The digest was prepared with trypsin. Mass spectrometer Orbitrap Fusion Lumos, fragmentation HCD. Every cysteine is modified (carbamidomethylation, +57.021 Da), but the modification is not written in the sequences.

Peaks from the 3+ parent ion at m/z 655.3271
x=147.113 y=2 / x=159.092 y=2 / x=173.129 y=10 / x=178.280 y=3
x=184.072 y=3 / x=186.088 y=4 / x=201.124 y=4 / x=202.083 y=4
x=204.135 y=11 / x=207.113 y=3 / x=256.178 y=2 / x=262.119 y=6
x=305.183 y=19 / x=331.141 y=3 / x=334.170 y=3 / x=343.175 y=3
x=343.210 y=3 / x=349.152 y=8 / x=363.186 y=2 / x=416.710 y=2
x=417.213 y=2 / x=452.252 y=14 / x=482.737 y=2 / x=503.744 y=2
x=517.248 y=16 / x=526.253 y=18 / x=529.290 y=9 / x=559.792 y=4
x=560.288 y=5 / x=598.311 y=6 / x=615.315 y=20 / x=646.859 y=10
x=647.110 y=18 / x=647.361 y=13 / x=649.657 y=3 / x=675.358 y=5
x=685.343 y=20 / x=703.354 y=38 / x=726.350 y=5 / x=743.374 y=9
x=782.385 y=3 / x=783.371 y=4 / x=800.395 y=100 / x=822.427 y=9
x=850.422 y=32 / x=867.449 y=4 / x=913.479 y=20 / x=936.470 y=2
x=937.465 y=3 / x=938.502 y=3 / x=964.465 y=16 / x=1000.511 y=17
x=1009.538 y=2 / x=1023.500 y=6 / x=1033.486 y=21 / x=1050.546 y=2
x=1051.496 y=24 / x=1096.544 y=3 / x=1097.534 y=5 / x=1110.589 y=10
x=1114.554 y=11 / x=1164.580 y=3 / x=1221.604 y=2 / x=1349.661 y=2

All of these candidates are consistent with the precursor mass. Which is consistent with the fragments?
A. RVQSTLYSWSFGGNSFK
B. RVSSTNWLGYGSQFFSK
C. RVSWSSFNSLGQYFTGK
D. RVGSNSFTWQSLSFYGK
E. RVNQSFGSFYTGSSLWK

Which one? C, RVSWSSFNSLGQYFTGK. b and y ions that find a matching peak: 3 for A, 7 for B, 22 for C, 3 for D and 3 for E.

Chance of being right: 99%
Assigned peaks: {"y1": 147.113, "immonium W": 159.092, "internal SL-CO": 173.129, "internal NS-H2O": 184.072, "internal GQ": 186.088, "internal SL": 201.124, "internal NS": 202.083, "y2": 204.135, "b2": 256.178, "internal FN": 262.119, "y3": 305.183, "internal SFN-H2O": 331.141, "b6-H2O(2+)": 343.175, "b3": 343.210, "internal SFN": 349.152, "y6-H2O(2+)": 363.186, "b7-H2O(2+)": 416.710, "b7-H2O(2+) isotope": 417.213, "y4": 452.252, "b8(2+)": 482.737, "b9-H2O(2+)": 517.248, "b9(2+)": 526.253, "b4": 529.290, "b5-H2O": 598.311, "y5": 615.315, "precursor-NH3(3+)": 649.657, "a6": 675.358, "b6-H2O": 685.343, "b6": 703.354, "y6-NH3": 726.350, "y6": 743.374, "y7-H2O": 782.385, "y7-NH3": 783.371, "y7": 800.395, "a7": 822.427, "b7": 850.422, "y8": 913.479, "a8": 936.470, "b8": 964.465, "y9": 1000.511, "a9": 1023.500, "b9-H2O": 1033.486, "b9": 1051.496, "y10-H2O": 1096.544, "y10-NH3": 1097.534, "y10": 1114.554, "b10": 1164.580, "b11": 1221.604, "b12": 1349.661}